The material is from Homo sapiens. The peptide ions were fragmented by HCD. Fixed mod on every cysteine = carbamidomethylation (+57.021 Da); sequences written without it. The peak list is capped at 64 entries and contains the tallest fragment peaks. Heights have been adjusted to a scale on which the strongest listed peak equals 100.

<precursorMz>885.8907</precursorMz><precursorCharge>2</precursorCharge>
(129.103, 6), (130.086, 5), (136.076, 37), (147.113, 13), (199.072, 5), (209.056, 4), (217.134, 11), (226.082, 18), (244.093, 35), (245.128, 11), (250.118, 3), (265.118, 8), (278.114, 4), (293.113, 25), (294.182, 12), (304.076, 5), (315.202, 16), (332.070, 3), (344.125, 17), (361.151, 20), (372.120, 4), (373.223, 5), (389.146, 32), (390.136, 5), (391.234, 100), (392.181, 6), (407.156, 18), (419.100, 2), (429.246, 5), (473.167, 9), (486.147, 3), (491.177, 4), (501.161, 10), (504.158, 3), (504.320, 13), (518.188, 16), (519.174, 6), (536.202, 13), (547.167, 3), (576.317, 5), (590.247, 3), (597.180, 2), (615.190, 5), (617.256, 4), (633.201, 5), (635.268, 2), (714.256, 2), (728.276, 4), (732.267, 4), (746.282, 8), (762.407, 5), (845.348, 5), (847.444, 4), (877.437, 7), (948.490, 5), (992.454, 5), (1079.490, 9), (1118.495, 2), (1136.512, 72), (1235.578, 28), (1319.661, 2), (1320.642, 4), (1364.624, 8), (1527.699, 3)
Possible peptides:
- ENYEVGSDDEEIPFK [0.99]
Formula: C77H111N17O31; Calculated mass: 1769.7632 Da; Bond coverage: 12 of 14; From protein: E3 ubiquitin-protein ligase RNF113A (RNF113A, O15541); Residues: 247-261; Species: Homo sapiens; Measured neutral mass: 1769.767 Da; Order not shown by the fragments: E1-N2
Assigned peaks: 129.103 y1-H2O | 130.086 y1-NH3 | 136.076 imm(Y) | 147.113 y1 | 217.134 PF-CO internal | 226.082 b2-H2O | 244.093 b2 | 245.128 PF internal | 250.118 NY-CO internal | 265.118 YE-CO internal | 278.114 NY internal | 293.113 YE internal | 294.182 y2 | 373.223 y3-H2O | 389.146 b3-H2O | 391.234 y3 | 392.181 YEV internal | 407.156 b3 | 504.320 y4 | 518.188 b4-H2O | 519.174 b4-NH3 | 536.202 b4 | 617.256 b5-H2O | 635.268 b5 | 762.407 y6 | 877.437 y7 | 992.454 y8 | 1079.490 y9 | 1118.495 y10-H2O | 1136.512 y10 | 1235.578 y11 | 1364.624 y12 | 1527.699 y13